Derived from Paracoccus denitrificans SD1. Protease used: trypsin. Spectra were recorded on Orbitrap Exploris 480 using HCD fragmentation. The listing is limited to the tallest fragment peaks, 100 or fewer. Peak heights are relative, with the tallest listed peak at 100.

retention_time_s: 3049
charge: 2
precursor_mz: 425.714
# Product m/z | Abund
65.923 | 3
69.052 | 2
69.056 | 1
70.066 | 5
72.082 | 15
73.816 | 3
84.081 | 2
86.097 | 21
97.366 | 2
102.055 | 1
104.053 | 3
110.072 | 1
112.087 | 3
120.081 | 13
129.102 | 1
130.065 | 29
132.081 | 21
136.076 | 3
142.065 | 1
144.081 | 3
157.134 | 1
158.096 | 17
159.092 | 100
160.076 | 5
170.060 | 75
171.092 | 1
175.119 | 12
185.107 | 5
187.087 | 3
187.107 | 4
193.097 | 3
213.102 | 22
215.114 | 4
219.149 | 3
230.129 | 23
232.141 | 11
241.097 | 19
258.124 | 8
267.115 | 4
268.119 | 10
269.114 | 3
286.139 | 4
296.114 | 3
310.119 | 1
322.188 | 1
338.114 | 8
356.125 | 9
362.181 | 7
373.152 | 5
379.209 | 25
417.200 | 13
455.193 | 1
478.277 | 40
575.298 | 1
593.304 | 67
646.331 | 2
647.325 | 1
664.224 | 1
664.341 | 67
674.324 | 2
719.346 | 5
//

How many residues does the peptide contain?
Length: 7 residues.

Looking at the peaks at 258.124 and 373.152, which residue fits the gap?
Taking the difference yields 115.028, in agreement with aspartate (D), residue mass 115.027.

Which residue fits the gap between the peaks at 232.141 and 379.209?
The interval measures 147.068 and matches phenylalanine (F), residue mass 147.068.

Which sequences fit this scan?
WADVFGR - 0.99

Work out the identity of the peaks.
  72.082 imm V
  112.087 imm R-NH3
  120.081 imm F
  159.092 imm W
  175.119 y1+
  215.114 y2-NH3+
  230.129 a2+
  232.141 y2+
  258.124 b2+
  286.139 int. ADV
  362.181 y3-NH3+
  373.152 b3+
  379.209 y3+
  417.200 prec-NH3++
  478.277 y4+
  575.298 y5-H2O+
  593.304 y5+
  646.331 y6-H2O+
  664.341 y6+

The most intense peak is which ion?
The annotation at m/z 159.092 is imm W, which stands for the immonium ion of tryptophan.

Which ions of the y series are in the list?
y1, y2, y3, y4, y5 and y6.

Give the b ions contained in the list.
b2 and b3.